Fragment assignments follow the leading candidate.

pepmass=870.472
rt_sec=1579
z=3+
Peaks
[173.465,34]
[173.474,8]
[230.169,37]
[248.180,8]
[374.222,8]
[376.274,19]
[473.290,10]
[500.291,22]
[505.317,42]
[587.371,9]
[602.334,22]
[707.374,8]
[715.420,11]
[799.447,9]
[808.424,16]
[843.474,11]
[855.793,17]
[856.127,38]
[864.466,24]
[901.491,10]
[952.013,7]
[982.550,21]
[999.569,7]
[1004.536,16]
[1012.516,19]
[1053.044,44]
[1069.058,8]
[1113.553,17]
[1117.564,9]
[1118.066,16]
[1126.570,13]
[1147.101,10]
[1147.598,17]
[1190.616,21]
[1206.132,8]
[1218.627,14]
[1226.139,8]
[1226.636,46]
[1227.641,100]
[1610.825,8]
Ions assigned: 376.274 (y1); 505.317 (y2); 707.374 (y4); 808.424 (y5); 1012.516 (y7); 1113.553 (y8); 1226.636 (y9); 1610.825 (y12); 1004.536 (y15(2+)); 1069.058 (y16(2+)); 1147.101 (y18(2+)); 374.222 (b2); 473.290 (b3); 602.334 (b4); 715.420 (b5); 843.474 (b6); 999.569 (b7); 500.291 (b7(2+)); 799.447 (b12(2+)); 901.491 (b14(2+)); 952.013 (b15(2+)); 1053.044 (b17(2+)); 1117.564 (b18(2+)); 982.550 (b7-NH3); 864.466 (prec-H2O(3+)); 230.169 (intact tag); 1118.066 (b18(2+) M+1); 1147.598 (y18(2+) M+1)
Candidate: (+229.16)-SGVEIQRPWTITGFTSDEK(+229.16) (very strong, 99%)
Modified residues: a TMT 6/10/11-plex tag on the N-terminus and a TMT 6/10/11-plex tag on K19; Chemical formula: C111[13C]8H187N27[15N]2O36; Explained intensity: 64%; Backbone bonds with an ion: 14 of 18; Order not fixed by the main ion series: P8-T10, G13-F14, S16-D17

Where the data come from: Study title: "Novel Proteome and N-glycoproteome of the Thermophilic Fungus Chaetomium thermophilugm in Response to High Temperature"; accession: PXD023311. Species: Thermochaetoides thermophila. The sample: strain: CGMCC 3.17990; material: mycelium; medium: CCM medium; time: 3 days growth; temperature: 30, 50 and 55 °C mixed in one TMT set; fraction: 8. Proteins were subjected to digestion with trypsin. For these measurements the instrument was Q Exactive Plus and fragmentation was done by HCD.